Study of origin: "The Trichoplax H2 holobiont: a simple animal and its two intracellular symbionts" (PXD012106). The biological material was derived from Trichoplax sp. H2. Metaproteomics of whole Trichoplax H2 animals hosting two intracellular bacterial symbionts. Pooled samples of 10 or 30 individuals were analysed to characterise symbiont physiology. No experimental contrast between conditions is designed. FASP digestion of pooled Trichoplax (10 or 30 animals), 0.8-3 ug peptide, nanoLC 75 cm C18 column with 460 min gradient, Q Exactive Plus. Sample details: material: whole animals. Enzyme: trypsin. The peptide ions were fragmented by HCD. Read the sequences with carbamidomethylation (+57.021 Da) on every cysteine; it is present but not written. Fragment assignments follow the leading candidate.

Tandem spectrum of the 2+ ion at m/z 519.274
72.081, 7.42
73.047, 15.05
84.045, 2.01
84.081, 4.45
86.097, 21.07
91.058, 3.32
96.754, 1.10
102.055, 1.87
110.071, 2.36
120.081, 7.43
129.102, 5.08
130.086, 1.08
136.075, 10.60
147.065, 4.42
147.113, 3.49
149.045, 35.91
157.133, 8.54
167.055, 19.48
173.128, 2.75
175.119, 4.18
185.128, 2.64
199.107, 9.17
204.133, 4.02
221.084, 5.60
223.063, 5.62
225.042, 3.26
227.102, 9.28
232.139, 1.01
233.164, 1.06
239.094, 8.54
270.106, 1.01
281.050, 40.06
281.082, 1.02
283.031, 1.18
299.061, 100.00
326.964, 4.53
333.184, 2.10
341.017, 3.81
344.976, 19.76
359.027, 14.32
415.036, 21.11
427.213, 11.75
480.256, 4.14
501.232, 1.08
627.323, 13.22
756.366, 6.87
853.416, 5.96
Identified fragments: [(175.119, "y1 +R"), (232.139, "y2 +G"), (333.184, "y3 +T"), (480.256, "y4 +F"), (627.323, "y5 +F"), (756.366, "y6 +E"), (853.416, "y7 +P"), (427.213, "y7(2+)"), (185.128, "b2 +AL"), (157.133, "a2"), (84.045, "immonium E-H2O"), (86.097, "immonium L/I"), (102.055, "immonium E"), (120.081, "immonium F")]
First choice: ALPEFFTGR - 99%
Theoretical neutral mass: 1036.5342 Da | Intensity explained: 20% | Bonds covered: 7 of 8 | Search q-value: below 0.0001 | Source protein: SWI/SNF complex subunit SMARCC2 (TRIADDRAFT_31063, B3S8N4)